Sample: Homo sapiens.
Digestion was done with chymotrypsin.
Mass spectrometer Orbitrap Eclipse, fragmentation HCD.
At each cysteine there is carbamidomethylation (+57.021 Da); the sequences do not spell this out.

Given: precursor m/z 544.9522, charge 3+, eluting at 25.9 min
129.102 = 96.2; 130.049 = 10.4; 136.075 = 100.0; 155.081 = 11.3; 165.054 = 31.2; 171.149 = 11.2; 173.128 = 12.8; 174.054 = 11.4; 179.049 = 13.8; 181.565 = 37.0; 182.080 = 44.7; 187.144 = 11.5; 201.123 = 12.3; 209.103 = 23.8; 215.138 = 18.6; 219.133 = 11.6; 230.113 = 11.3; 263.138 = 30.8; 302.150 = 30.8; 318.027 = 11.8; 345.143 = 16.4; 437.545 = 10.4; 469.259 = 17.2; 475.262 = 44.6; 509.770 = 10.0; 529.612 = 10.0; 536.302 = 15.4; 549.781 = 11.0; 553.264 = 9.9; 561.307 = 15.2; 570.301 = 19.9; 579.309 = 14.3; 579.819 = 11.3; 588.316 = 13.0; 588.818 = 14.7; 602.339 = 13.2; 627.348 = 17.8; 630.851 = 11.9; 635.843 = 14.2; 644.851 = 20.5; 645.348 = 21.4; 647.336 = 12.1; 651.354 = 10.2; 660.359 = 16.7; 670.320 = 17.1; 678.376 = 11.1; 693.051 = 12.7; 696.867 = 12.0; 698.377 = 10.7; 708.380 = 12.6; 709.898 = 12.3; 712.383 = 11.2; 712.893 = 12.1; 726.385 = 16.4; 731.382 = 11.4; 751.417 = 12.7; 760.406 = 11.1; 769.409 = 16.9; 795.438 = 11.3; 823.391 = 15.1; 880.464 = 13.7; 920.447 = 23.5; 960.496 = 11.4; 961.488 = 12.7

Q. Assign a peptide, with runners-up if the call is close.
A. VSRMKETQKSIYY
Posterior probability: 99%

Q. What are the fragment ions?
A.
y1: 182.08
y2: 345.14
b5: 602.34
b6: 731.38
b8: 960.50
b10(2+): 588.32
b11(2+): 644.85
b12(2+): 726.39
b10-H2O(2+): 579.31
b11-H2O(2+): 635.84
immonium Y: 136.08
b10(2+) 13C: 588.82
b11(2+) 13C: 645.35

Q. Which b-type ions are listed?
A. b5, b6, b8, b10, b11 and b12.

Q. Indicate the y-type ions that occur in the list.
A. y1 and y2.

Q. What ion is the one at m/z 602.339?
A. What appears at m/z 602.339 is b5, namely the first 5 residues (VSRMK), charge 1+.

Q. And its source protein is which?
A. Heat shock protein HSP 90-beta (HSP90AB1, P08238), residues 473 to 485.